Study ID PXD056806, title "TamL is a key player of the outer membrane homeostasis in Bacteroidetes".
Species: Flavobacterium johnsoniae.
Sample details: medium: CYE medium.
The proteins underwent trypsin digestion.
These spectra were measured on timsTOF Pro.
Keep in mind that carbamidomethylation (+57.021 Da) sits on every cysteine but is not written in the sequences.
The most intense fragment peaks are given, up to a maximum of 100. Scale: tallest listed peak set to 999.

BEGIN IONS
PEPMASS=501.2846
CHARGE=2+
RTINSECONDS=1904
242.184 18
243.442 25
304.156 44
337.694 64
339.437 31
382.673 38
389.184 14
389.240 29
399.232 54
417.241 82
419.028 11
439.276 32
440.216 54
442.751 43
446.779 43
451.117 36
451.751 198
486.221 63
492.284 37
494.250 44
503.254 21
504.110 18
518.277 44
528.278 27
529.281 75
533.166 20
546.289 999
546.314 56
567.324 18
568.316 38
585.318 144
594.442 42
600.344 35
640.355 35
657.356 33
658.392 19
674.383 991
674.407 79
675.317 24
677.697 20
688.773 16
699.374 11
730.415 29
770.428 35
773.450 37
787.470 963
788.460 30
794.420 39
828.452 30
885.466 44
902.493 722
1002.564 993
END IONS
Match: VDIKELER (prob. 99%)
Calculated monoisotopic mass: 1000.5553 Da | Intensity explained: 68% | Organism: Flavobacterium johnsoniae | Precursor neutral mass: 1000.555 Da | Peptide ends: one end was not made by the enzyme | Residues the ladder does not order: E7-R8
Peak assignments: int(IK) = 242.184; y2 = 304.156; y5²⁺ = 337.694; y3-H2O = 399.232; y3 = 417.241; y7-H2O²⁺ = 442.751; y7²⁺ = 451.751; p-H2O²⁺ = 492.284; y4-H2O = 528.278; y4 = 546.289; b5-H2O = 567.324; b5 = 585.318; y5-NH3 = 657.356; y5 = 674.383; y6-NH3 = 770.428; y6 = 787.470; y7-NH3 = 885.466; y7 = 902.493